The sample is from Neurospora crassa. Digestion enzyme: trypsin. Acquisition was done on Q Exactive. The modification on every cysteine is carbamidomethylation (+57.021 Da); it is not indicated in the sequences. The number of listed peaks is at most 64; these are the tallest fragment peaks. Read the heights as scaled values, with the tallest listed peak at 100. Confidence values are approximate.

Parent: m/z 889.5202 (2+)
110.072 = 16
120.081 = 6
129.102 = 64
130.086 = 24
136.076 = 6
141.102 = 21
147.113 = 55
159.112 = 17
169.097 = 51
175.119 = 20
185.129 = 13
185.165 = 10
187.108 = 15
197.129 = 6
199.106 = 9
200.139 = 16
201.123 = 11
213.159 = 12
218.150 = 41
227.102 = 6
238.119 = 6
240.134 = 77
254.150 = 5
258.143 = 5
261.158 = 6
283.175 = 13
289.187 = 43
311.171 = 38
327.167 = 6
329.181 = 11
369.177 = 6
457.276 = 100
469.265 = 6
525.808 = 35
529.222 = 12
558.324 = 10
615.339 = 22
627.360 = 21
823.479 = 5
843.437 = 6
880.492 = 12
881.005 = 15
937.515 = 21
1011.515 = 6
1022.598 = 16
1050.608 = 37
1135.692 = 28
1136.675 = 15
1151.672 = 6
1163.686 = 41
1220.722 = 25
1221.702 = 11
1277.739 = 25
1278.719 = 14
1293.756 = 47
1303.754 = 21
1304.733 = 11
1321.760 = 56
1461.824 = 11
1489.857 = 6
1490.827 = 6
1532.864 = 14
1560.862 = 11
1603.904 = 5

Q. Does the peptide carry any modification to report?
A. No, none to report.

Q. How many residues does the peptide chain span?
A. Peptide length = 18 residues.

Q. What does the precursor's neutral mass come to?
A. (m/z − 1.00728) × 2 = 1777.026 Da.

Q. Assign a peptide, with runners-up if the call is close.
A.
#1 SVNGLRPVNLIGTPAAAK - 0.99

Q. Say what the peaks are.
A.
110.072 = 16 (n/a)
120.081 = 6 (n/a)
129.102 = 64 (y1-H2O)
130.086 = 24 (y1-NH3)
136.076 = 6 (n/a)
141.102 = 21 (n/a)
147.113 = 55 (y1)
159.112 = 17 (a2)
169.097 = 51 (b2-H2O)
175.119 = 20 (n/a)
185.129 = 13 (n/a)
185.165 = 10 (n/a)
187.108 = 15 (b2)
197.129 = 6 (int PV)
199.106 = 9 (int TP)
200.139 = 16 (y2-H2O)
201.123 = 11 (y2-NH3)
213.159 = 12 (n/a)
218.150 = 41 (y2)
227.102 = 6 (n/a)
238.119 = 6 (n/a)
240.134 = 77 (int PAA)
254.150 = 5 (n/a)
258.143 = 5 (n/a)
261.158 = 6 (n/a)
283.175 = 13 (n/a)
289.187 = 43 (y3)
311.171 = 38 (int PVN)
327.167 = 6 (int GTPA)
329.181 = 11 (n/a)
369.177 = 6 (n/a)
457.276 = 100 (y5)
469.265 = 6 (b9(2+))
525.808 = 35 (b10(2+))
529.222 = 12 (n/a)
558.324 = 10 (y6)
615.339 = 22 (y7)
627.360 = 21 (b6)
823.479 = 5 (b8)
843.437 = 6 (n/a)
880.492 = 12 (n/a)
881.005 = 15 (parent-NH3(2+))
937.515 = 21 (b9)
1011.515 = 6 (n/a)
1022.598 = 16 (n/a)
1050.608 = 37 (b10)
1135.692 = 28 (a11)
1136.675 = 15 (n/a)
1151.672 = 6 (y12)
1163.686 = 41 (b11)
1220.722 = 25 (b12)
1221.702 = 11 (n/a)
1277.739 = 25 (n/a)
1278.719 = 14 (n/a)
1293.756 = 47 (a13)
1303.754 = 21 (b13-H2O)
1304.733 = 11 (b13-NH3)
1321.760 = 56 (b13)
1461.824 = 11 (n/a)
1489.857 = 6 (b15)
1490.827 = 6 (n/a)
1532.864 = 14 (n/a)
1560.862 = 11 (n/a)
1603.904 = 5 (n/a)

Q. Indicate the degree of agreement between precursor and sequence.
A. Compared with the calculated m/z (889.5178), the error amounts to +2.7 ppm.

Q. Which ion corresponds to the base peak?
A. The ion at m/z 457.276 is y5, corresponding to the last 5 residues (PAAAK), charge 1+.